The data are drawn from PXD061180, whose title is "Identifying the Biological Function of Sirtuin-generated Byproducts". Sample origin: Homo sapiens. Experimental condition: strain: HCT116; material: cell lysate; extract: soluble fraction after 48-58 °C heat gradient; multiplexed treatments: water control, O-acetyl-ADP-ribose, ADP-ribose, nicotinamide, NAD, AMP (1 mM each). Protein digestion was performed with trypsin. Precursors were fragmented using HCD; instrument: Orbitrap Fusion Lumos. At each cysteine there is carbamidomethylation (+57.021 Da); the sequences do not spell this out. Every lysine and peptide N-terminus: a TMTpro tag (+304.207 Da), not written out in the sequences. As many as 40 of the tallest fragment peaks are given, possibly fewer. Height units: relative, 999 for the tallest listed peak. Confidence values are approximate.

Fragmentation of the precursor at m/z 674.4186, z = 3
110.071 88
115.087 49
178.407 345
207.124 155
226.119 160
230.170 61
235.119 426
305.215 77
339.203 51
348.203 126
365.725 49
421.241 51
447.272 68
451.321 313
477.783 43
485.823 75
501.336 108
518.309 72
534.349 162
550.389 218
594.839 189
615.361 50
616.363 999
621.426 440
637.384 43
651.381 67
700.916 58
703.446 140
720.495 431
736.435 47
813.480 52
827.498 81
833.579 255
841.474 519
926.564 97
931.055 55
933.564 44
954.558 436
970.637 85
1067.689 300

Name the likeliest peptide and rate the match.
PVDPQIPHLVAVK 99%

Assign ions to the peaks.
451.321	y1 +K
550.389	y2 +V
621.426	y3 +A
720.495	y4 +V
833.579	y5 +L
970.637	y6 +H
485.823	y6++
1067.689	y7 +P
534.349	y7++
703.446	y10++ +PQI
501.336	b2 +PV
616.363	b3 +D
841.474	b5 +PQ
954.558	b6 +I
594.839	b8++ +PH
651.381	b9++ +L
700.916	b10++ +V
736.435	b11++ +A
813.480	a5
926.564	a6
207.124	int. PH-CO
226.119	int. PQ
235.119	int. PH
339.203	int. PQI
348.203	int. IPH
447.272	int. PHLV
518.309	int. PHLVA
110.071	immonium H
305.215	whole tag

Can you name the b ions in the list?
b2, b3, b5, b6, b8, b9, b10 and b11.

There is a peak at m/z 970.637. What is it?
mz=970.637; ion=y6; description=the last 6 residues (HLVAVK), charge 1+

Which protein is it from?
TRAF2 and NCK-interacting protein kinase (TNIK, Q9UKE5), residues 587 to 599.

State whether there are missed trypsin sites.
Missed sites: 0.